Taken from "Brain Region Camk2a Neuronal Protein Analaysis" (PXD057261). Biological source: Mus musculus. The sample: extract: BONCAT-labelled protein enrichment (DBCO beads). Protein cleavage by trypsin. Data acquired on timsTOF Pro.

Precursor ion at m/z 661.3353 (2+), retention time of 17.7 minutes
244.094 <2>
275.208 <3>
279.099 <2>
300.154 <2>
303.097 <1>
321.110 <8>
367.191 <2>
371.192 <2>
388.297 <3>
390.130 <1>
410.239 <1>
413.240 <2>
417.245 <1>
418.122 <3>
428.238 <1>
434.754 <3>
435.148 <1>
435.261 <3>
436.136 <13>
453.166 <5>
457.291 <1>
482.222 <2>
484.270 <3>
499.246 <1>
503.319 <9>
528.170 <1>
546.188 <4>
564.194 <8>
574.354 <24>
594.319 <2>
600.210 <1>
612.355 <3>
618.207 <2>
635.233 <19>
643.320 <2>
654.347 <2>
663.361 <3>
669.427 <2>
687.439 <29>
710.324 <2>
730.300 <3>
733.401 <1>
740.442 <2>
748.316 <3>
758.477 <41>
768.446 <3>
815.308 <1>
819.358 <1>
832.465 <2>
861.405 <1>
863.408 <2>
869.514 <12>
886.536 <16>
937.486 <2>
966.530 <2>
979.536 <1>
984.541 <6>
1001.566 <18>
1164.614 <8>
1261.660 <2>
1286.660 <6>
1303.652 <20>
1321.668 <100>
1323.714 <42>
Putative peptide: [Formyl]-EYDQALADLKK
Confidence: 0.85
Modifications: formylation on the N-terminus | Formula: C58H92N14O21 | Precursor mass error: -0.1 ppm | Cleavages seen: 9 of 10 | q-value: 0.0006 | Protein: Peptidyl-prolyl cis-trans isomerase D (Ppid, Q9CR16) | Species: Mus musculus | Order not shown by the fragments: none
Fragment ions: 1321.668 precursor; 758.477 y7; 687.439 y6; 574.354 y5; 635.233 b5; 1001.566 y9; 886.536 y8; 436.136 b3; 869.514 y8-NH3; 503.319 y4; 321.110 b2; 1164.614 y10; 564.194 b4; 984.541 y9-NH3; 546.188 b4-H2O; 275.208 y2; 388.297 y3; 418.122 b3-H2O; 435.261 y8-NH3++; 748.316 b6; 730.300 b6-H2O; 279.099 YD internal; 300.154 LAD internal; 244.094 DQ internal; 413.240 LADL internal; 669.427 y6-H2O; 371.192 ALAD internal; 618.207 b5-NH3; 303.097 b2-H2O; 819.358 b7